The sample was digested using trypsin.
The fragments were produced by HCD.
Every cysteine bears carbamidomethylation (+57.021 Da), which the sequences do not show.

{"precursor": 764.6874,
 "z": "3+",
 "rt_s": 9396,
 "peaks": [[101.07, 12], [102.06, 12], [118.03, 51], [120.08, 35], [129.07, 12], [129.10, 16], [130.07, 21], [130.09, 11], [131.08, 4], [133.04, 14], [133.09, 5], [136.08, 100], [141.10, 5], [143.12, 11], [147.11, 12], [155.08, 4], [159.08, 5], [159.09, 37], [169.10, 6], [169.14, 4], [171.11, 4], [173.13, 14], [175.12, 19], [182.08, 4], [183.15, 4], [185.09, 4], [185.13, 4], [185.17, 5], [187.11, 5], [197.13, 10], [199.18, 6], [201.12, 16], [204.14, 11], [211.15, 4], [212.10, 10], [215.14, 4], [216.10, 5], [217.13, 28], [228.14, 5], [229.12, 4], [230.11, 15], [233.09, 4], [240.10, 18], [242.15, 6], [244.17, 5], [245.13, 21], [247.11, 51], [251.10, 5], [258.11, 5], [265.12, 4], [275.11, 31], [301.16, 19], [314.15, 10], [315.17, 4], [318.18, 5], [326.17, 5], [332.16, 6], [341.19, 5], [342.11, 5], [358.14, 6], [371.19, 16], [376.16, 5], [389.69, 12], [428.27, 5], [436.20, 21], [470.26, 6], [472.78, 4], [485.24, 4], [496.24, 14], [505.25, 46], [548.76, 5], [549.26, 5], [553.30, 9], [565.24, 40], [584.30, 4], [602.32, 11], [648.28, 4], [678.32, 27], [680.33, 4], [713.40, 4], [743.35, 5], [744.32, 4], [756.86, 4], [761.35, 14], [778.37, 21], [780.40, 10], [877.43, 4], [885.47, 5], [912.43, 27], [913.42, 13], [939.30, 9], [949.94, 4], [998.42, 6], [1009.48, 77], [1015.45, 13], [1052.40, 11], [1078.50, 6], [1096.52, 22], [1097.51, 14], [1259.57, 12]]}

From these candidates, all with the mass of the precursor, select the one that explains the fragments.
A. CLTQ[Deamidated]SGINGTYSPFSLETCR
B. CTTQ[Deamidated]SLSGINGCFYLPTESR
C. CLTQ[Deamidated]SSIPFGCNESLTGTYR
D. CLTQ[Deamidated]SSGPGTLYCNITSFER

Answer: A
How many b and y ions does each candidate match? 12 for A, 1 for B, 1 for C and 1 for D.

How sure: 0.95
Other possibilities: CLTQSGIN[Deamidated]GTYSPFSLETCR 0.05
Ion assignments for the first candidate: immonium E at 102.06, immonium F at 120.08, a1 at 133.04, immonium Y at 136.08, y1 at 175.12, int SPF-18 at 314.15, int SPF at 332.16, y3 at 436.20, y8-18^2 at 496.24, y8^2 at 505.25, y9^2 at 548.76, y9^2 isotope at 549.26, y4 at 565.24, b6 at 648.28, y5 at 678.32, b7-18 at 743.35, b7-17 at 744.32, b7 at 761.35, y7 at 912.43, y8 at 1009.48, b10-18 at 1015.45, y9-18 at 1078.50, y9 at 1096.52, y10 at 1259.57